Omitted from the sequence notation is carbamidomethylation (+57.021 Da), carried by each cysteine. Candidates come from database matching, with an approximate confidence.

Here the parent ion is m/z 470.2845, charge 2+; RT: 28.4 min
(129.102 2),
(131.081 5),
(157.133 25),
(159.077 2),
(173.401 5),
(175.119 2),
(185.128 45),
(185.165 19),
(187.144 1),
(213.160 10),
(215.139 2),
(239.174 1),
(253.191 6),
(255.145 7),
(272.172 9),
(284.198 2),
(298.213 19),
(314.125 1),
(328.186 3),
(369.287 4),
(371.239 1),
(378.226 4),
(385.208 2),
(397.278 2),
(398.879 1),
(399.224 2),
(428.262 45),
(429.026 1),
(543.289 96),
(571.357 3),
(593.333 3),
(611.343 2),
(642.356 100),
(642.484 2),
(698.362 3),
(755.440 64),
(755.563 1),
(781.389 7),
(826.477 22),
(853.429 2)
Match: LAIVDGVPR - confident, 99%
Protein: DNA topoisomerase (ATP-hydrolyzing) (gyrA, A0A0D8FTI6) | Location: 339-347 | Taxon: Ferrimicrobium acidiphilum | Neutral mass: 938.554 Da | Cleavage: one end was not made by the enzyme | Residues the ladder does not order: none
Peak annotations: 157.133 a2; 175.119 y1; 185.128 b2; 185.165 internal IV-CO; 213.160 internal IV; 255.145 y2-NH3; 272.172 y2; 284.198 internal AIV; 298.213 b3; 328.186 internal IVD; 369.287 a4; 371.239 y3; 378.226 y7++; 385.208 internal IVDG; 397.278 b4; 399.224 internal AIVD; 428.262 y4; 543.289 y5; 642.356 y6; 755.440 y7; 826.477 y8

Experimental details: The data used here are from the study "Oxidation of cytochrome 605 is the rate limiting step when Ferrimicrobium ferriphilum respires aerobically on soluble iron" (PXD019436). Organism: Ferrimicrobium acidiphilum DSM 19497. Conditions of this sample: run type: fraction series; strain: DSM 19497; material: cells; fraction: basic reverse phase fraction 09. Proteins were subjected to digestion with trypsin. Acquired on Orbitrap Fusion with HCD.